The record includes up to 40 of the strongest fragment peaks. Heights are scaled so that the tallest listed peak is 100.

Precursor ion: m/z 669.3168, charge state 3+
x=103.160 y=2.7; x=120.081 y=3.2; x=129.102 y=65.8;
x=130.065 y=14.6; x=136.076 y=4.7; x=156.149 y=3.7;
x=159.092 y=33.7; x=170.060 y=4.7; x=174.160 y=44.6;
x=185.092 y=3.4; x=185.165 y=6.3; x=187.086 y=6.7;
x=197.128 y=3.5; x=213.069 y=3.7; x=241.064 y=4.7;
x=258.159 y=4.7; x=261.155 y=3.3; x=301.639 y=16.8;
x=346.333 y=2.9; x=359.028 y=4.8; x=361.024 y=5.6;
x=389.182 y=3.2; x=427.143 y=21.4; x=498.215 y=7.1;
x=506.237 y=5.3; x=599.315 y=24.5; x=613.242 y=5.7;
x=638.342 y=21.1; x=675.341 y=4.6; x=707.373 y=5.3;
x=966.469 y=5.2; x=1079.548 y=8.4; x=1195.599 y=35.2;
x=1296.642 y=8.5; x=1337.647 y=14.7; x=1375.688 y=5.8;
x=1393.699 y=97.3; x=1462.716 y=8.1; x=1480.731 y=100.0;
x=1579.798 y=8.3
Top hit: C(+39.99)PWVSPTPAENC(+57.02)PVRPR - low
Neutral mass: 2004.929 Da
Marked peaks: immonium W (159.09); internal-SP (185.09); internal-PV (197.13); a2 (213.07); b2 (241.06); b3 (427.14); b5 (613.24); y10 (1195.60); y11 (1296.64); y12-H2O (1375.69); y12 (1393.70); y13-H2O (1462.72); y13 (1480.73); y14 (1579.80)

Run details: The specimen is from Xenopus laevis. The sample: material: calvaria bone (frontoparietal); time: stage NF60 (metamorphic tadpole). For digestion, trypsin was used. Spectra from Q Exactive HF-X. Note that fragments of known charge are reported as if singly charged.